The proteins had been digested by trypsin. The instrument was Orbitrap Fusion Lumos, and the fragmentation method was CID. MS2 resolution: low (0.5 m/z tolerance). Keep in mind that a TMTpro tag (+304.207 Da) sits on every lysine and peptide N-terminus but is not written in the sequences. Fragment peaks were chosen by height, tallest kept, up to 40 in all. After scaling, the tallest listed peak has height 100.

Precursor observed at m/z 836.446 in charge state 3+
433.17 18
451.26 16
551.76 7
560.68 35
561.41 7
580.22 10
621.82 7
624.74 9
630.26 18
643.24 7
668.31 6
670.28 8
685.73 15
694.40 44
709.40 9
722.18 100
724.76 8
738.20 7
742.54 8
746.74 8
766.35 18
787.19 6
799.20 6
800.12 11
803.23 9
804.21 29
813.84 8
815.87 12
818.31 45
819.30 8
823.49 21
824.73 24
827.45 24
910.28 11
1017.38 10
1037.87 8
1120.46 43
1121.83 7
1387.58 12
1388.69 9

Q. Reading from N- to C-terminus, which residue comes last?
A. K (lysine).

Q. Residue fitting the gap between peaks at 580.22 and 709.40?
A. The separation is 129.18, consistent with glutamate (E) at residue mass 129.04.

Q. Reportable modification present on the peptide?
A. Modifications to report: none.

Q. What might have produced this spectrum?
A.
#1 QPLSEASNQQPLSGGEEK (near certain, 99%)

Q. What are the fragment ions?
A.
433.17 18 b1+
451.26 16 y1+
551.76 7 ?
560.68 35 y8++
561.41 7 ?
580.22 10 y2+
621.82 7 ?
624.74 9 y9++
630.26 18 b9++
643.24 7 b3+
668.31 6 ?
670.28 8 ?
685.73 15 b10-H2O++ or b10-NH3++
694.40 44 b10++
709.40 9 y3+
722.18 100 ?
724.76 8 ?
738.20 7 ?
742.54 8 ?
746.74 8 ?
766.35 18 y4+
787.19 6 ?
799.20 6 b12++
800.12 11 ?
803.23 9 ?
804.21 29 ?
813.84 8 ?
815.87 12 y13-H2O++
818.31 45 ?
819.30 8 ?
823.49 21 y5+
824.73 24 y13++
827.45 24 ?
910.28 11 y6+
1017.38 10 b7+
1037.87 8 y17++
1120.46 43 y8+
1121.83 7 ?
1387.58 12 b10+
1388.69 9 b10+ M+1

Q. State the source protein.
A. Anillin (ANLN, Q9NQW6), residues 42 to 59.

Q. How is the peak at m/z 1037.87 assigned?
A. The peak at m/z 1037.87 is y17++: the last 17 residues (PLSEASNQQPLSGGEEK), charge 2+.

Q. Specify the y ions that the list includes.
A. y1, y2, y3, y4, y5, y6, y8, y9, y13 and y17.

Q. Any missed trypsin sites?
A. The peptide contains none.